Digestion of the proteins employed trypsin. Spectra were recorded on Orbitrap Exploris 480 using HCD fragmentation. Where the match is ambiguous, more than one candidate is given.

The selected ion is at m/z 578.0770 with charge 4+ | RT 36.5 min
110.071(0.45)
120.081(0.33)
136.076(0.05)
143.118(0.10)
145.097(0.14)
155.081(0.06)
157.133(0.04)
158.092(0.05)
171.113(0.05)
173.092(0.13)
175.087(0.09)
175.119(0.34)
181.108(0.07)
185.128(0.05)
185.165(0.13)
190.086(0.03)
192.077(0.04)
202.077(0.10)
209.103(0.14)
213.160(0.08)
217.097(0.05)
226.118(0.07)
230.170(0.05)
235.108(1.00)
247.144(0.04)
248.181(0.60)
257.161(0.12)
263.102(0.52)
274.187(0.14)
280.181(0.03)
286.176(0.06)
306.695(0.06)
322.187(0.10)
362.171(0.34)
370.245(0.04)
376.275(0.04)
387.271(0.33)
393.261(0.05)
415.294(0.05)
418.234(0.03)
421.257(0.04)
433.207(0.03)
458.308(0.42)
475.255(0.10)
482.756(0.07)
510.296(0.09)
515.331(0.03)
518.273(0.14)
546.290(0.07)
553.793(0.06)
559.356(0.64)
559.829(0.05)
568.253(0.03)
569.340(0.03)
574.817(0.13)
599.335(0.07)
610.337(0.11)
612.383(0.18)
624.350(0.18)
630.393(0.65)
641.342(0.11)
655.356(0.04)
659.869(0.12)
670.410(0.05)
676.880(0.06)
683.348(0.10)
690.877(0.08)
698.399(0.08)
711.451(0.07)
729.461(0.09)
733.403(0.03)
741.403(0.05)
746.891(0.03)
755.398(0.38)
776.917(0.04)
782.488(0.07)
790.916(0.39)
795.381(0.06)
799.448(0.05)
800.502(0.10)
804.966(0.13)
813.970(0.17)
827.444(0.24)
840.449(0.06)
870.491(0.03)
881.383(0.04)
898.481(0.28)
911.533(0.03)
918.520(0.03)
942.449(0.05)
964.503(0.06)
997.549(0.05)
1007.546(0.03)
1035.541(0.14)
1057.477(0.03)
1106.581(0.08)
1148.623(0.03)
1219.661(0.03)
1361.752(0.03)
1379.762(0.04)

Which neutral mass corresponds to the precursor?
With 1.00728 as the proton mass, (m/z − 1.00728) × 4 = 2308.279 Da.

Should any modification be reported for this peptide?
Yes, modified as follows: a TMT 6/10/11-plex tag on the N-terminus.

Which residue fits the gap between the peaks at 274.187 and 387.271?
The gap equals 113.084 and corresponds to leucine or isoleucine (L/I), which has a residue mass of 113.084.

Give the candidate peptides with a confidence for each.
[+229.1629]-DFVIAHPSANVEAVATALVR
Confidence in the match: 99%

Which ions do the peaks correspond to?
y6 (630.393), y5 (559.356), immonium H (110.071), y4 (458.308), b13^2+ (790.916), b12^2+ (755.398), y1 (175.119), immonium F (120.081), y3 (387.271), y6-H2O (612.383), y2 (274.187), int(AH) (209.103), int(AT-CO) (145.097), int(VI-CO) (185.165), int(AT) (173.092), y2-NH3 (257.161), b10^2+ (641.342), int(IAH) (322.187), int(AV-CO) (143.118), y8 (800.502), y7 (729.461), b11^2+ (690.877), int(VI) (213.160), y7-H2O (711.451), int(AH-CO) (181.108), y8-H2O (782.488), y6-H2O^2+ (306.695), int(TAL) (286.176), int(AT-H2O) (155.081), b14^2+ (840.449), intact tag (230.170), int(AV) (171.113), y1-NH3 (158.092), int(IA) (185.128), y3-NH3 (370.245), int(IA-CO) (157.133), int(FV) (247.144), y14-H2O (1379.762), int(VIAH) (421.257), y5^2+ (280.181), y9-H2O (911.533), b12-NH3^2+ (746.891)